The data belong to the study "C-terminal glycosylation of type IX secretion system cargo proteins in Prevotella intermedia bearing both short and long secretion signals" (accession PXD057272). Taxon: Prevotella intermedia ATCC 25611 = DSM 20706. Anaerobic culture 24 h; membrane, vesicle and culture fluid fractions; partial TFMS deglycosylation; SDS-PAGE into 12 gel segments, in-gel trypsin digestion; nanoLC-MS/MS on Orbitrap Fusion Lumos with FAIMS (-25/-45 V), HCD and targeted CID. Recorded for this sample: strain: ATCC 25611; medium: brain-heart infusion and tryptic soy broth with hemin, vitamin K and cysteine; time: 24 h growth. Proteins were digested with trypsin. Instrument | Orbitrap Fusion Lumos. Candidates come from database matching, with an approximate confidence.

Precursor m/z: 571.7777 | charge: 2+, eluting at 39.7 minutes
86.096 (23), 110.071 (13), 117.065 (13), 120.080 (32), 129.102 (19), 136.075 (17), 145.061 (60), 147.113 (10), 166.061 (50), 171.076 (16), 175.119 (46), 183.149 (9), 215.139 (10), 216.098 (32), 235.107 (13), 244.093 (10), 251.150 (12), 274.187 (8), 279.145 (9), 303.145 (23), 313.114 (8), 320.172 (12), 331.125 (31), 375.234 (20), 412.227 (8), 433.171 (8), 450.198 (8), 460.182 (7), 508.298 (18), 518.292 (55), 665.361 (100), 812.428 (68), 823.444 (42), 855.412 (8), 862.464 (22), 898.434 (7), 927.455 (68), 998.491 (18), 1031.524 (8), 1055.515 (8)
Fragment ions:
175.12 y1
274.19 y2
375.23 y3
518.29 y4
665.36 y5
812.43 y6
927.46 y7
998.49 y8
1055.52 y9
145.06 b2
216.10 b3
331.13 b4
313.11 b4-H2O
460.18 b5-H2O
117.07 a2
244.09 internal GAD
120.08 imm F
Likeliest peptide: SGADFFE[+14.0157]TVR
Confidence in the match: high
Not ruled out: none found
Elemental formula: C51H75N13O17
Theoretical neutral mass: 1141.5404 Da
Share of listed intensity explained: 62%
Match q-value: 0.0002
Protein: Elongation factor G (fusA, A0A0S3UJJ2)
Protein positions: 143-152
Protein's organism: Prevotella intermedia
Measured neutral mass: 1141.541 Da
Order not shown by the fragments: none